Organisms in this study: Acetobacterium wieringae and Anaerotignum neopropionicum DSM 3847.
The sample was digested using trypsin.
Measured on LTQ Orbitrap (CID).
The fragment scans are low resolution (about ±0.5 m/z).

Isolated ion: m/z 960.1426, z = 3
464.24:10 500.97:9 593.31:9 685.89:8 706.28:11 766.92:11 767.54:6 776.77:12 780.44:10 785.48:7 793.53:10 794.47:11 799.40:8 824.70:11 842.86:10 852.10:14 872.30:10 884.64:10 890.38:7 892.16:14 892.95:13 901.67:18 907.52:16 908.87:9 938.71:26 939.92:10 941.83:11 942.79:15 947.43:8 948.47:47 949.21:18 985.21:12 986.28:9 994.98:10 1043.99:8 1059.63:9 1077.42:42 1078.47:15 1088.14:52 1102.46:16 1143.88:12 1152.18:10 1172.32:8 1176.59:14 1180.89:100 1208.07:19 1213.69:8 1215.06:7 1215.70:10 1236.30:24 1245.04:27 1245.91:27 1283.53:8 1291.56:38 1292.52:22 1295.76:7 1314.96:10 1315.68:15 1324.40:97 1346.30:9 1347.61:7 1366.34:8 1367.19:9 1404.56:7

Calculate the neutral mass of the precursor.
2877.406 Da, which is the difference m/z − 1.00728 multiplied by 3.

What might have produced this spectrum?
  C[Carbamidomethyl]AGTEGQGEIDLDKIDVLGNSIESVMK (fairly high)

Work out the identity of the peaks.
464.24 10 y4+
500.97 9 ?
593.31 9 y5+
685.89 8 ?
706.28 11 y6+
766.92 11 y14++
767.54 6 ?
776.77 12 ?
780.44 10 ?
785.48 7 b15-H2O++
793.53 10 y7+
794.47 11 b15++
799.40 8 ?
824.70 11 y15++ or y23-H2O+++
842.86 10 b16-H2O++
852.10 14 b16++
872.30 10 ?
884.64 10 ?
890.38 7 ?
892.16 14 ?
892.95 13 ?
901.67 18 b17++
907.52 16 y8+
908.87 9 ?
938.71 26 y17++
939.92 10 ?
941.83 11 ?
942.79 15 ?
947.43 8 y9-NH3+
948.47 47 ?
949.21 18 ?
985.21 12 ?
986.28 9 ?
994.98 10 y18++
1043.99 8 b20++
1059.63 9 y19++
1077.42 42 y10+
1078.47 15 y10+ isotope
1088.14 52 y20++
1102.46 16 ?
1143.88 12 ?
1152.18 10 y21++
1172.32 8 ?
1176.59 14 y11+
1180.89 100 y22++
1208.07 19 b23++
1213.69 8 ?
1215.06 7 ?
1215.70 10 ?
1236.30 24 ?
1245.04 27 y23++
1245.91 27 ?
1283.53 8 ?
1291.56 38 y12+
1292.52 22 y12+ isotope
1295.76 7 y24++
1314.96 10 ?
1315.68 15 ?
1324.40 97 y25++
1346.30 9 ?
1347.61 7 ?
1366.34 8 ?
1367.19 9 ?
1404.56 7 y13+

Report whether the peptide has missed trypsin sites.
The enzyme failed to cut after K14, giving a count of 1.

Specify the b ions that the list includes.
b15, b16, b17, b20 and b23.